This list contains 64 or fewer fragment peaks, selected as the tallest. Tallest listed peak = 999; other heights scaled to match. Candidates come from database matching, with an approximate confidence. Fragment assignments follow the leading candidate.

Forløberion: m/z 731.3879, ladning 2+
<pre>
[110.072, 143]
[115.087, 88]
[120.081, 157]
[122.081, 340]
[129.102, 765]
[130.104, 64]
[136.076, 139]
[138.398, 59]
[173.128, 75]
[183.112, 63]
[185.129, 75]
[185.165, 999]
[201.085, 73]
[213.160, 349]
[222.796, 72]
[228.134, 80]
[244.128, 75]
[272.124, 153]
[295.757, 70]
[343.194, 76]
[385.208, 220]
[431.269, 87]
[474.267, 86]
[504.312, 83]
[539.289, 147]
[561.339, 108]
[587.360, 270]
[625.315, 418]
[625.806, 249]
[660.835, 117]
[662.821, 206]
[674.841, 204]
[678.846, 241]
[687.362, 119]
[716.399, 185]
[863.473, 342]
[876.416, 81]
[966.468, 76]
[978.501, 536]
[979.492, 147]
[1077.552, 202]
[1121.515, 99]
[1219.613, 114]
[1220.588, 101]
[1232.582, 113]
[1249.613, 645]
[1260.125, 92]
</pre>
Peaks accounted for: 120.081 (immonium F); 129.102 (y1-H2O); 130.104 (y1-H2O M+1); 185.165 (a2); 213.160 (b2); 272.124 (int VGD); 385.208 (b4); 431.269 (y3); 539.289 (y9++); 587.360 (y5); 625.315 (y11++); 674.841 (y12++); 716.399 (y6); 863.473 (y7); 978.501 (y8); 1077.552 (y9); 1232.582 (y11-NH3); 1249.613 (y11)
Match: LVGDVDFEGVRQK, probability 0.99
Calculated monoisotopic mass: 1460.7623 Da; Precursor mass error: -0.7 ppm; Organism: Homo sapiens; Neutral mass: 1460.761 Da; Order taken from the database: G3-D4, G9-V10, R11-K13

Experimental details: This sample is of Homo sapiens origin. Recorded for this sample: material: EBV-transformed B cell line, HLA-DQ peptidome. The workflow contained no protease digestion step. Acquired on Q Exactive with HCD.